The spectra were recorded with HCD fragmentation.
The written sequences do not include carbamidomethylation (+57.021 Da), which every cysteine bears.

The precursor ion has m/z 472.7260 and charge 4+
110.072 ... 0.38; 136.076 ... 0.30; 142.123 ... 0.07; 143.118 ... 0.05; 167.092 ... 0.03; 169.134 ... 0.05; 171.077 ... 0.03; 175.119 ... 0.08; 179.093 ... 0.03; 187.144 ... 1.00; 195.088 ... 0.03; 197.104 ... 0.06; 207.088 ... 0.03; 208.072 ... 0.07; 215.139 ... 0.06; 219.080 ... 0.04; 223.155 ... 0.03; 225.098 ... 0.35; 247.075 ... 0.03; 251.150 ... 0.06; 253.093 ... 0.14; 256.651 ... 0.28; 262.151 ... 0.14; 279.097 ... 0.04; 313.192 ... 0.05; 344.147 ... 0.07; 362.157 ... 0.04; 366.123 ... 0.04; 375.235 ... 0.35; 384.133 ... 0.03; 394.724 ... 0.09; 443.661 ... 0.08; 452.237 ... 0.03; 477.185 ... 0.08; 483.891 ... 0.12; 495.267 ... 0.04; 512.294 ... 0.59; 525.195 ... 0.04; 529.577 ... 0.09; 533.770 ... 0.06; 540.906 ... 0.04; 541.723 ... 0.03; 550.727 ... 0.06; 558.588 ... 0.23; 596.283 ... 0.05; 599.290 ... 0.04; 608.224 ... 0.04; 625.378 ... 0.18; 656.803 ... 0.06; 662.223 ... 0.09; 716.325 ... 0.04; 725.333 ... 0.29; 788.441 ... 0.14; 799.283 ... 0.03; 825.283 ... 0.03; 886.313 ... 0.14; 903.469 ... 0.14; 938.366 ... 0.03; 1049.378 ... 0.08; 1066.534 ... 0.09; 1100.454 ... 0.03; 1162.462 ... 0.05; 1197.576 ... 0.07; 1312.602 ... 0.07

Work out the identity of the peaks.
{"y1+ +R": 175.119, "y2+ +S": 262.151, "y3+ +L": 375.235, "y4+ +H": 512.294, "y4++": 256.651, "y5+ +L": 625.378, "y5++": 313.192, "y6+ +Y": 788.441, "y6++": 394.724, "y7+ +D": 903.469, "y7++": 452.237, "y8+ +Y": 1066.534, "y8++": 533.770, "y9+ +M": 1197.576, "y9++": 599.290, "y10+ +D": 1312.602, "y10++": 656.803, "y11++ +H": 725.333, "y11+++": 483.891, "y12+++ +H": 529.577, "y13+++ +S": 558.588, "y14+++ +I": 596.283, "b2+ +TI": 215.139, "b9+": 1100.454, "b9++": 550.727, "y4-NH3+": 495.267, "y11-H2O++": 716.325, "b9-H2O++": 541.723, "a2+": 187.144, "internal-SH-CO": 197.104, "internal-SH-H2O": 207.088, "internal-DM-CO": 219.080, "internal-LH-CO": 223.155, "internal-SH": 225.098, "internal-DM": 247.075, "internal-LH": 251.150, "internal-HD": 253.093, "internal-YD": 279.097, "internal-SHH-H2O": 344.147, "internal-SHH": 362.157, "internal-HDM": 384.133, "internal-SHHD": 477.185, "immonium H": 110.072, "immonium Y": 136.076}

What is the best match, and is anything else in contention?
TISHHDMYDYLHLSR
Match confidence: 99%
Also possible: n/a